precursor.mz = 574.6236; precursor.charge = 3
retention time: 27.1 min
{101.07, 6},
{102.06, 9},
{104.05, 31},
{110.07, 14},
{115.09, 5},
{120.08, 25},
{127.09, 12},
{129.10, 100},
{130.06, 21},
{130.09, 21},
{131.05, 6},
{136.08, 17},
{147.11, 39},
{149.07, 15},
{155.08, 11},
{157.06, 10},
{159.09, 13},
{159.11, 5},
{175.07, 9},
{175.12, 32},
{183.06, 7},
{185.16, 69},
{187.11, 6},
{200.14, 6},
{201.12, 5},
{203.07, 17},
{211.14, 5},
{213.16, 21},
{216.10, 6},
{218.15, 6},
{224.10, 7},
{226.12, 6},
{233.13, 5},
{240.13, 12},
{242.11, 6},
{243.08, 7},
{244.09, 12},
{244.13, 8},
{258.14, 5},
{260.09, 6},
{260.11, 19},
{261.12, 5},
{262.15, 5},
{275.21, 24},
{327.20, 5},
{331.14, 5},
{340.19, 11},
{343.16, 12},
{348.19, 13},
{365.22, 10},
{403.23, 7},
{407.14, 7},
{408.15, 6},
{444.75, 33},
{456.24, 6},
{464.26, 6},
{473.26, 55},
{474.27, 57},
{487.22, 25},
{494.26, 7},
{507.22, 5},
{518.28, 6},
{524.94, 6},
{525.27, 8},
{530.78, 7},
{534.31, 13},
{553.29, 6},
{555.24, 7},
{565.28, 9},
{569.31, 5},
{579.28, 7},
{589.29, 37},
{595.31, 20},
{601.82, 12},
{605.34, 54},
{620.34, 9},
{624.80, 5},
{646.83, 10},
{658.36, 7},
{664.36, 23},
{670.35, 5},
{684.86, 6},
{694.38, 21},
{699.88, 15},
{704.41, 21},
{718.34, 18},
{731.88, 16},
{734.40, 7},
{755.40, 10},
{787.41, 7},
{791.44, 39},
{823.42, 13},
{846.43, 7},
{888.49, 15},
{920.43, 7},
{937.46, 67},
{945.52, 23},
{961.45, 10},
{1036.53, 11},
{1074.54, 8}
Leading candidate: MQM[Oxidation]LKLDKEN[Deamidated]AIDR
Certainty: 50%
Runners-up: MQM[Oxidation]LKLDKEN[Deamidated]ALDR (50%)
I/L variants: identical fragment masses.
Fragment assignments (best match):
y1	175.12
y3	403.23
y4	474.27
y5	589.29
y6	718.34
y7	846.43
y8	961.45
y9	1074.54
y10^2	601.82
y11^2	658.36
y12^2	731.88
b2	260.11
b3	407.14
b10^2	624.80
y12-CH4SO^2	699.88
b2-NH3	243.08
parent-CH4SO^3	553.29
immonium Q	101.07
immonium E	102.06
immonium M	104.05

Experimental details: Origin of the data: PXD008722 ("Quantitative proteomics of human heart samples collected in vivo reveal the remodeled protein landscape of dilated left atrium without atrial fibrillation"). Species: Homo sapiens. Sample details: material: right atrium biopsy; clinical group: mitral valve regurgitation; fraction: 11. The enzyme used for digestion was trypsin. Measured on Q Exactive (HCD).